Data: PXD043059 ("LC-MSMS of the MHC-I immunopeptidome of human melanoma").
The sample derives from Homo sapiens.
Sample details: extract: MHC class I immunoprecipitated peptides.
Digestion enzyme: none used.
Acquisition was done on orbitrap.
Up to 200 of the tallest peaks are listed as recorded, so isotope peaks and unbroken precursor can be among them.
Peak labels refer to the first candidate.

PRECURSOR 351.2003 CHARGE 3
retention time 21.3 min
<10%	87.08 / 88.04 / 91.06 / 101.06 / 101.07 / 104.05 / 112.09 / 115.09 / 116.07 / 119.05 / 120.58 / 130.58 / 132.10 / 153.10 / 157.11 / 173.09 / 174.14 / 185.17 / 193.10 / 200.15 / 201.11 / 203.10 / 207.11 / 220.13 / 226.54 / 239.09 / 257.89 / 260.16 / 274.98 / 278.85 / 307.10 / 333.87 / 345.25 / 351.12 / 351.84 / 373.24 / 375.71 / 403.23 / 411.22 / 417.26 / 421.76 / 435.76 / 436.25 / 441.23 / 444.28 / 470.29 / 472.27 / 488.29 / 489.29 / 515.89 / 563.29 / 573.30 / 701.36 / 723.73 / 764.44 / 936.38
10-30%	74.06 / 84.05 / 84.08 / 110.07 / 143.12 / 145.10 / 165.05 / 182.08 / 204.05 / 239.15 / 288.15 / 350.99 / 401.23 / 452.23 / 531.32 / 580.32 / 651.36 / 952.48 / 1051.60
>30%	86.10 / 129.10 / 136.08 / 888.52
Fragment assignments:
| m/z | ion |
|---|---|
| 182.08 | y(1) +Y |
| 452.23 | y(4) +RGG |
| 580.32 | y(5) +K |
| 651.36 | y(6) +A |
| 764.44 | y(7) +L |
| 288.15 | b(2) +RM |
| 401.23 | b(3) +L |
| 472.27 | b(4) +A |
| 435.76 | b(8)(2+) |
| 563.29 | y(5)-17 |
| 260.16 | a(2) |
| 373.24 | a(3) |
| 444.28 | a(4) |
| 84.08 | imm K-17 |
| 86.10 | imm L/I |
| 104.05 | imm M |
| 112.09 | imm R-17 |
| 136.08 | imm Y |
Best match: RMLAKRGGY [confident, 99%]
Mods: none
Elemental formula: C45H78N16O11S
Theoretical neutral mass: 1050.5757 Da
Protein: Hypoxia-inducible factor 1-alpha (HIF1A, Q16665)
Location: 306-314
Neutral mass: 1050.579 Da
Residues whose order the peaks leave open: R1-M2, R6-G8